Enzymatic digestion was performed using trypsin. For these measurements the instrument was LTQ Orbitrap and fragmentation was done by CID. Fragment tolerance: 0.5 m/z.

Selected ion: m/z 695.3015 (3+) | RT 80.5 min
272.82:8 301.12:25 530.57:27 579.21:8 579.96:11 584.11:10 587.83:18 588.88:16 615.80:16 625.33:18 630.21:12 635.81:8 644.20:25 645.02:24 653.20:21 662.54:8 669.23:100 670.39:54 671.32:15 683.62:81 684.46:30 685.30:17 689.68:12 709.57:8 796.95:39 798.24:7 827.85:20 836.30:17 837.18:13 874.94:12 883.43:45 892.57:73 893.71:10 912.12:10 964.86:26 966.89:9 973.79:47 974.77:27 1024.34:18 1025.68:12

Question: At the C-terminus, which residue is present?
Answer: It is arginine (R).

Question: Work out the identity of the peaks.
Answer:
669.23 → y5
1024.34 → y8 +NLQ
827.85 → y14 2+
892.57 → y15 2+ +E
973.79 → y16 2+ +Y
301.12 → b2 +HY
836.30 → b7
530.57 → b9 2+ +HS
587.83 → b10 2+ +N
644.20 → b11 2+ +L
912.12 → b15 2+
615.80 → y10-H2O 2+
883.43 → y15-H2O 2+
670.39 → y5 iso1

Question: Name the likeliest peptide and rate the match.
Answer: HYECSTDHSNLQPYFSR
Est. probability: 99%
Next best: -

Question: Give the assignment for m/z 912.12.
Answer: The ion b15 2+ gives the peak at m/z 912.12; it corresponds to the first 15 residues (HYECSTDHSNLQPYF), charge 2+.

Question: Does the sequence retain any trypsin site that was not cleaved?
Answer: No site was missed.

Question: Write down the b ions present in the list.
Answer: b2, b7, b9, b10, b11 and b15.